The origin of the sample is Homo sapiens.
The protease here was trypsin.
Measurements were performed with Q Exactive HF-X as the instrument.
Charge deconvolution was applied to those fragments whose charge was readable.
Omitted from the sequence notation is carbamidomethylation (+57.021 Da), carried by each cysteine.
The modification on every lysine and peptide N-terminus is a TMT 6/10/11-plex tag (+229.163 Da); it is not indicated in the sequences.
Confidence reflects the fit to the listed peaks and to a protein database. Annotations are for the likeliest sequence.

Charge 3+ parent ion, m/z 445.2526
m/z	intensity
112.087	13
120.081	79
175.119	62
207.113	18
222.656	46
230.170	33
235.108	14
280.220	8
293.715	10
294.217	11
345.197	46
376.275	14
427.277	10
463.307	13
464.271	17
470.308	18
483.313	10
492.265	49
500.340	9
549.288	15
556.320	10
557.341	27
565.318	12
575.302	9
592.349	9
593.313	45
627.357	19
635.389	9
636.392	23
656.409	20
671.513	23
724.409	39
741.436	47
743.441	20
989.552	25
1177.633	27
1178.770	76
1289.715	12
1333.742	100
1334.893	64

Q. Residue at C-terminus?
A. Arginine [R].

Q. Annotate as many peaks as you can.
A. 1333.742 -> precursor; 120.081 -> immonium F; 175.119 -> y1; 492.265 -> b2; 741.436 -> y6; 222.656 -> y3++; 345.197 -> b1; 593.313 -> b3; 724.409 -> y6-NH3; 230.170 -> intact tag; 989.552 -> y8; 627.357 -> y5-NH3; 464.271 -> a2; 112.087 -> immonium R-NH3; 565.318 -> a3; 556.320 -> y4-NH3; 427.277 -> y3-NH3; 575.302 -> b3-H2O

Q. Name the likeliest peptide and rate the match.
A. DFTPAELRR
Certainty: 99%

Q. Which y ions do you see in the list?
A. y1, y3, y6 and y8.

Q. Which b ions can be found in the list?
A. b1, b2 and b3.

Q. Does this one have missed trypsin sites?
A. Yes, 1: after R8.

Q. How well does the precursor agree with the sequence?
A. That is an error of +0.5 ppm, since the calculated m/z is 445.2524.